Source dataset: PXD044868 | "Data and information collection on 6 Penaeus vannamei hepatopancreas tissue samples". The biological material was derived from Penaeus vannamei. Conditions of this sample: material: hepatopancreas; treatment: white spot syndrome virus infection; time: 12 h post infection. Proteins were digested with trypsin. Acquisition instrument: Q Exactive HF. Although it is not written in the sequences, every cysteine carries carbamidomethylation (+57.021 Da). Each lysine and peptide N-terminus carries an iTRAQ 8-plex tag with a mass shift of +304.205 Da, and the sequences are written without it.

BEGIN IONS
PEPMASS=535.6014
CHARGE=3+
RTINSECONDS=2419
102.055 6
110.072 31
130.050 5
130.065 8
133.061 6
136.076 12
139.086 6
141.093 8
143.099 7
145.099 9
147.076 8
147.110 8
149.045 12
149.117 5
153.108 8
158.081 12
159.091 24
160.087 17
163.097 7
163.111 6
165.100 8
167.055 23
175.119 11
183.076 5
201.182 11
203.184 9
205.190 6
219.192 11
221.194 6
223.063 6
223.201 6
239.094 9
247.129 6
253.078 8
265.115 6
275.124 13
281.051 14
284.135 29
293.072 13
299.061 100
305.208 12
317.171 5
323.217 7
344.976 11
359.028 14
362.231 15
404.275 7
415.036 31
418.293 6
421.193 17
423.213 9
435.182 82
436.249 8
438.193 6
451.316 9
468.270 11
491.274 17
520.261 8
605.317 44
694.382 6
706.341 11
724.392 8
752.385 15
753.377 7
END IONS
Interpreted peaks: 147.076 = y1 | 284.135 = y2 | 421.193 = y3 | 520.261 = y4 | 706.341 = y5 | 362.231 = b1 | 491.274 = b2 | 605.317 = b3 | 752.385 = b4 | 130.050 = y1-NH3 | 724.392 = a4 | 423.213 = WVH internal | 102.055 = imm E | 110.072 = imm H | 159.091 = imm W
Assignment: GENFFWVHHQ
P(correct): 0.99
PTMs: only the fixed ones; Molecular formula: C69[13C]7H101N20[15N]O18; Intensity explained: 28%; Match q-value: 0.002; Precursor neutral mass: 1603.782 Da; Order taken from the database: none